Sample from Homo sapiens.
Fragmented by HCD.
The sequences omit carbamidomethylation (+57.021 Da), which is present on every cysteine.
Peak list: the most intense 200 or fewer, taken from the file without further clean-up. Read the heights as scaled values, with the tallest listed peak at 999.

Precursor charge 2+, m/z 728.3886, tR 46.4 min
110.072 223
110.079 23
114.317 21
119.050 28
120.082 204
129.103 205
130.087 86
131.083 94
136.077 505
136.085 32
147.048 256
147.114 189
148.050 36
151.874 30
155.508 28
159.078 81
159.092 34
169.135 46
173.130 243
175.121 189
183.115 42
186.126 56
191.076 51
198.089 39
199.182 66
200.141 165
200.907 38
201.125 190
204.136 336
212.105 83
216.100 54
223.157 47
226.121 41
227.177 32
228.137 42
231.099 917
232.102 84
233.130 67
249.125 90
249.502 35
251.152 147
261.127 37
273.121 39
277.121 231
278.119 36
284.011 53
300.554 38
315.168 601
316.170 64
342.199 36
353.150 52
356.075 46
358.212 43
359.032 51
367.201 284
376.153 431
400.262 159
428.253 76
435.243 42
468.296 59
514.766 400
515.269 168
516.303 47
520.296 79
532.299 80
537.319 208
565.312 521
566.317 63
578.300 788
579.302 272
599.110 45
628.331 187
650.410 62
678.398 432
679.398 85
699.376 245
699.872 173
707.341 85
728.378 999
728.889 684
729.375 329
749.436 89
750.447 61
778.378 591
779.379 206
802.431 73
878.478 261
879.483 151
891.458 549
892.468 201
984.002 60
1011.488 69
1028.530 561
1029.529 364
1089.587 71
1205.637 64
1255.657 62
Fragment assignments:
ion	m/z
y1 +K	147.114
y2 +G	204.136
y3 +Y	367.201
y5 +PN	578.300
y6 +E	707.341
y7 +A	778.378
y8 +I	891.458
y9 +H	1028.530
y9²⁺	514.766
y11 +NI	1255.657
y11²⁺	628.331
b2 +SL	201.125
b3 +N	315.168
b4 +I	428.253
b5 +H	565.312
b6 +I	678.398
b7 +A	749.436
b8 +E	878.478
b10 +PN	1089.587
y1-H2O	129.103
y1-NH3	130.087
y2-H2O	186.126
y9-NH3	1011.488
b2-H2O	183.115
a2	173.130
a5	537.319
internal-LN-CO	200.141
internal-PN	212.105
internal-IH-CO	223.157
internal-LN	228.137
internal-IH	251.152
imm. H	110.072
imm. Y	136.077
b3 iso1	316.170
y9²⁺ iso1	515.269
b5 iso1	566.317
y5 iso1	579.302
b6 iso1	679.398
b7 iso1	750.447
y7 iso1	779.379
b8 iso1	879.483
y8 iso1	892.468
y9 iso1	1029.529
Best match: SLNIHIAEPNYGK (prob. 0.99)
Modifications: none | Formula: C65H102N18O20 | Mass error: +7.5 ppm | Intensity explained: 59% | Neutral mass: 1454.763 Da | Residues whose order the peaks leave open: S1-L2, P9-N10